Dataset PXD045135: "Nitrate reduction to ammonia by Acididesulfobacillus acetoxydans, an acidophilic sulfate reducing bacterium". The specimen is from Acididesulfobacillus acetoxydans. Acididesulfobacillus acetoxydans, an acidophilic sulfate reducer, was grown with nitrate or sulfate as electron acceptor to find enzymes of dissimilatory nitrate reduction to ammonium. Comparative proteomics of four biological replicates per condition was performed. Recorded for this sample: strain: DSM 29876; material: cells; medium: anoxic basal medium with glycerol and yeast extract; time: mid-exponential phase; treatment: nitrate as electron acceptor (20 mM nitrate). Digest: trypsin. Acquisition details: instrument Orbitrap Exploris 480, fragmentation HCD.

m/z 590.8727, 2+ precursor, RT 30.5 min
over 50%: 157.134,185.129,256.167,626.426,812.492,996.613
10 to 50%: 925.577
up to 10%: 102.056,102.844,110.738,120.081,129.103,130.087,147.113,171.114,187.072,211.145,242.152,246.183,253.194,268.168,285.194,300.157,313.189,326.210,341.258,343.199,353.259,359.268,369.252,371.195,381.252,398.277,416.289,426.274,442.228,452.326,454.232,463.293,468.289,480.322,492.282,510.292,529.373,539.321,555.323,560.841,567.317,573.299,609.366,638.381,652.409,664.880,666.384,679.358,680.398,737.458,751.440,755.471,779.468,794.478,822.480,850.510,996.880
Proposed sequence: ALALGEPLGLVK (prob. 99%)
Modifications: none
Formula: C55H97N13O15
Monoisotopic mass: 1179.7227 Da
Precursor error: +6.9 ppm
Backbone bonds with an ion: 10 of 11
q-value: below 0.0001
Residues the ladder does not order: A1-L2
Identified fragments: imm E 102.06 | y_1-H2O+ 129.10 | y_1-NH3+ 130.09 | y_1+ 147.11 | a_2+ 157.13 | internal-LG 171.11 | b_2+ 185.13 | internal-GE 187.07 | internal-PL 211.15 | internal-ALG 242.15 | y_2+ 246.18 | b_3+ 256.17 | internal-PLG 268.17 | internal-LGE 300.16 | y_3-H2O+ 341.26 | y_3+ 359.27 | b_4+ 369.25 | internal-ALGE 371.20 | internal-PLGL 381.25 | y_4-H2O+ 398.28 | y_4+ 416.29 | b_5+ 426.27 | y_9++ 463.29 | internal-PLGLV 480.32 | y_5+ 529.37 | y_6+ 626.43 | y_7-H2O+ 737.46 | y_7+ 755.47 | y_8-H2O+ 794.48 | y_8+ 812.49 | b_9+ 822.48 | y_9+ 925.58 | y_10+ 996.61